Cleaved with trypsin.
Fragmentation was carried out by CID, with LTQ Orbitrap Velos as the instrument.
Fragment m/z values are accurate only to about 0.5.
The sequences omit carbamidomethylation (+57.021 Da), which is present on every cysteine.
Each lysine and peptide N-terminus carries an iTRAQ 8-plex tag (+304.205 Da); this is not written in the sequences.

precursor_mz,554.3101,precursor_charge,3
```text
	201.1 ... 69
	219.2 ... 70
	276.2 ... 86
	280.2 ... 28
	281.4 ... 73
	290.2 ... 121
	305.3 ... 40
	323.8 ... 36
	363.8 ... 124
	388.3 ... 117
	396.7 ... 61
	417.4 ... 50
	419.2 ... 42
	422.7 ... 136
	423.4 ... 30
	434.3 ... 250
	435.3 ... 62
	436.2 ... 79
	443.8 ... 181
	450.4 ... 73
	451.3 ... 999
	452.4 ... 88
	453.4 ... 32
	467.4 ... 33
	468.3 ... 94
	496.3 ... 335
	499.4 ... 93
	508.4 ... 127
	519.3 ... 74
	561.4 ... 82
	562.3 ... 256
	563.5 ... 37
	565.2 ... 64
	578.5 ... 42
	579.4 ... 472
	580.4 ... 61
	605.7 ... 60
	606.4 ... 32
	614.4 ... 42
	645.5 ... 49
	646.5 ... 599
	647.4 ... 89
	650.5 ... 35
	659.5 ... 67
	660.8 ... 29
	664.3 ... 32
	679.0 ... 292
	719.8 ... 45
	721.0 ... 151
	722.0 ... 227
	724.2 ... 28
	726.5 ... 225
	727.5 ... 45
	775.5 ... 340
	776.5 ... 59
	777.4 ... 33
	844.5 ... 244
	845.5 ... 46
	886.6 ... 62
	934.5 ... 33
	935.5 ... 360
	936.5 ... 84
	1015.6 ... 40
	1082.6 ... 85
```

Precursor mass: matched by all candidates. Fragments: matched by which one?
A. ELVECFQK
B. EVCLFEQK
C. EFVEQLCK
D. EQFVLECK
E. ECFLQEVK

ELVECFQK, choice A. Looking at matched b and y ions, we get 15 for A, 7 for B, 4 for C, 4 for D and 5 for E.

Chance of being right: 99%
Annotated peaks:
* 290.2 = y(2)^2+
* 363.8 = y(3)^2+
* 388.3 = b(4)^2+
* 434.3 = b(1) or y(1)-NH3
* 443.8 = y(4)^2+
* 451.3 = y(1)
* 452.4 = y(1) 13C
* 468.3 = b(5)^2+
* 499.4 = y(5)-H2O^2+
* 508.4 = y(5)^2+
* 519.3 = a(2)
* 561.4 = y(2)-H2O
* 562.3 = y(2)-NH3
* 563.5 = y(2)-NH3 13C
* 579.4 = y(2)
* 580.4 = y(2) 13C
* 614.4 = y(7)^2+
* 646.5 = b(3)
* 647.4 = b(3) 13C
* 726.5 = y(3)
* 727.5 = y(3) 13C
* 775.5 = b(4)
* 776.5 = b(4) 13C
* 886.6 = y(4)
* 935.5 = b(5)
* 936.5 = b(5) 13C
* 1015.6 = y(5)
* 1082.6 = b(6)